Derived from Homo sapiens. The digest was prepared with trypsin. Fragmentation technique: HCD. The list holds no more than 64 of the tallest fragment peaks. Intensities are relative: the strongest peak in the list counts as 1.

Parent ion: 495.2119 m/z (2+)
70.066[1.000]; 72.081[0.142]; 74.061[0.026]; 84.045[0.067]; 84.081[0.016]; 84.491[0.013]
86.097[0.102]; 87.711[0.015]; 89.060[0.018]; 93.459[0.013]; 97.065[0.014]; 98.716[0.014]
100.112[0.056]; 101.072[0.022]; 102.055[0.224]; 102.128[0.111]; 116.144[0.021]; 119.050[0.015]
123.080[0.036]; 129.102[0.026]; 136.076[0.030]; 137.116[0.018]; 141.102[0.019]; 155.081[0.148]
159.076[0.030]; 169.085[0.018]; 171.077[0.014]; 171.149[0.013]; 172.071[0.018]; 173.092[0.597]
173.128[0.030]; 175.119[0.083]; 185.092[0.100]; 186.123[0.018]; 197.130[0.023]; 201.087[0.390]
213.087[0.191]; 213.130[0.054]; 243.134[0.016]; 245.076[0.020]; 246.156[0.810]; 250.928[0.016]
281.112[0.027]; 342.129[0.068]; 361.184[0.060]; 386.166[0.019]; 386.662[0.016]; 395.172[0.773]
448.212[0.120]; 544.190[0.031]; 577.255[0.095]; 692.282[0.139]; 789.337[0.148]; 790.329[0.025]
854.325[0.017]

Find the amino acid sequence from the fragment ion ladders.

The uncharged mass of the precursor at m/z 495.2119 (2+) is 988.409 Da.

Reading from the C-terminal end, the y series starts at water plus a proton (19.018):
y1 175.119: +156.101 = R
y2 246.156: +71.037 = A
y3 361.184: +115.028 = possibly D
y4 448.212: +87.028 = S
y5 577.255: +129.043 = E
y6 692.282: +115.027 = D
y7 789.337: +97.055 = P
From the final y ion to the full peptide (MH+): 200.08 = possibly A + E (order not shown)

So far the sequence reads {200.08}PDES{115.028}AR, with masses in place of the unread parts.

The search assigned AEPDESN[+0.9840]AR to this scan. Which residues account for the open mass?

- AE: calculated 200.080, observed 200.08
- N[+0.9840]: calculated 115.027, observed 115.028
Calculated mass 988.410 Da; observed 988.409 Da.

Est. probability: 0.99
Peak identities: 70.066 -> P immonium, 84.045 -> E-H2O immonium, 102.055 -> E immonium, 173.092 -> a2, 175.119 -> y1, 185.092 -> int(PD-CO), 201.087 -> b2, 213.087 -> int(PD), 245.076 -> int(DE), 246.156 -> y2, 342.129 -> int(EPD), 361.184 -> y3, 386.166 -> y7-H2O(2+), 386.662 -> y7-NH3(2+), 395.172 -> y7(2+), 448.212 -> y4, 544.190 -> int(PDESN[+0.9840]), 577.255 -> y5, 692.282 -> y6, 789.337 -> y7